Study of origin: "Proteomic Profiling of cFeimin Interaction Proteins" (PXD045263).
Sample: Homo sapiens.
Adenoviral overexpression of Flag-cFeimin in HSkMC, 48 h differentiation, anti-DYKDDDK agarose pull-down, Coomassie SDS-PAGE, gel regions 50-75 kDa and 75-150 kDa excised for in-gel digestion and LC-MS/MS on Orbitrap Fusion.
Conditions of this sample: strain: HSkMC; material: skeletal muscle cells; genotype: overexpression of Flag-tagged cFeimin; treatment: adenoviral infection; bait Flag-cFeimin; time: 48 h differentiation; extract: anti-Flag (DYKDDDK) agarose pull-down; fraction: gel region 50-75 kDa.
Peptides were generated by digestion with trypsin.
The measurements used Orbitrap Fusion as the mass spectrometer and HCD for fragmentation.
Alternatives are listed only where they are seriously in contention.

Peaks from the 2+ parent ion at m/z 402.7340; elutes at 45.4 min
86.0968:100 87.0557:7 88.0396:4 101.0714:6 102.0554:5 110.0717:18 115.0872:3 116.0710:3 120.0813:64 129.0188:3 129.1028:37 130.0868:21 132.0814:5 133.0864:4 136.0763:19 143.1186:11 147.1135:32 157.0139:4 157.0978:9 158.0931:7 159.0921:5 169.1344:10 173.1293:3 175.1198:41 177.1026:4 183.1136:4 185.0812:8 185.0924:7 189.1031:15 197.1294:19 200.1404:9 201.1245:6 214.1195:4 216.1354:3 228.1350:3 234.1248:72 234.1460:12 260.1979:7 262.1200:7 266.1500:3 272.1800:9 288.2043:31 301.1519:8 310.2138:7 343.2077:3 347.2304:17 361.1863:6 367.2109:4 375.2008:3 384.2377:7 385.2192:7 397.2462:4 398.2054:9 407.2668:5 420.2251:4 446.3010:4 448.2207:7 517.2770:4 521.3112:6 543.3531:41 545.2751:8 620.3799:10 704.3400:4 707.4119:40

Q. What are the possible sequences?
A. PSVNFLK (0.99)

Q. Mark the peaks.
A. y1+ 147.1135, y2+ 260.1979, y3+ 407.2668, y4+ 521.3112, y5+ 620.3799, y6+ 707.4119, b2+ 185.0924, b4+ 398.2054, b5+ 545.2751, y1-H2O+ 129.1028, y1-NH3+ 130.0868, b3-H2O+ 266.1500, a2+ 157.0978, a5+ 517.2770, internal-SVN 301.1519, internal-VNF 361.1863, internal-SVNF 448.2207, imm(L/I) 86.0968, imm(N) 87.0557, imm(F) 120.0813

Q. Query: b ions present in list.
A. b2, b4 and b5.

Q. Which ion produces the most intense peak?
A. At m/z 86.0968 the ion is imm(L/I), which denotes the immonium ion of leucine or isoleucine.

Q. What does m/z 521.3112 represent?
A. m/z 521.3112 is y4+: the last 4 residues (NFLK), charge 1+.